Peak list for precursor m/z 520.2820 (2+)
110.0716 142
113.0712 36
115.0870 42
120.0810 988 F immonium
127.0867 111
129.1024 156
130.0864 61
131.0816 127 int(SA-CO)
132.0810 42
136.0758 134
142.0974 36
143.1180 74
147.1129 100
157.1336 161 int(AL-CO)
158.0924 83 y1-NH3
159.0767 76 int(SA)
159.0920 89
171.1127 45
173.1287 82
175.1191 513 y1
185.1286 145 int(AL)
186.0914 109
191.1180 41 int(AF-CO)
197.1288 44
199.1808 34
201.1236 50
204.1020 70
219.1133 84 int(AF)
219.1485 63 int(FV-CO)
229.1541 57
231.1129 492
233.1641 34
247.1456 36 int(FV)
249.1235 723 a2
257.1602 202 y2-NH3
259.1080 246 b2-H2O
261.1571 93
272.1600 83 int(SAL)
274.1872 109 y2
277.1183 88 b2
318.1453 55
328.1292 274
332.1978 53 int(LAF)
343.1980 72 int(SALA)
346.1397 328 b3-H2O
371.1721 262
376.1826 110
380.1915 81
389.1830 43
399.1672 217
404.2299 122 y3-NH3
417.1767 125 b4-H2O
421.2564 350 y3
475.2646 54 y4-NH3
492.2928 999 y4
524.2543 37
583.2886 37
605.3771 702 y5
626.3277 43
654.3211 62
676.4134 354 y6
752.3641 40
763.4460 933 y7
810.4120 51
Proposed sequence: EFSALAFVR
Estimated probability: 0.99
Modifications: none | Monoisotopic mass: 1038.5498 Da | Cleavages seen: 7 of 8 | Neutral mass: 1038.549 Da

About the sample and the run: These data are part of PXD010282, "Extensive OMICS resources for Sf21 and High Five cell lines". Species listed for the study: Spodoptera frugiperda and Trichoplusia ni. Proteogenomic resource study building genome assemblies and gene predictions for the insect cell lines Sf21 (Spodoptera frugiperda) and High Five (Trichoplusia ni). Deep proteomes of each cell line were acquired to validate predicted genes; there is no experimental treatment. Recorded for this sample: strain: Sf21; material: cells; extract: tryptic peptides, high pH reversed-phase prefractionated; method: MaxQuant Andromeda peak list, HCD FTMS. Digestion was done with trypsin. Fragment m/z values are singly charged equivalents where a charge could be assigned, and as recorded otherwise.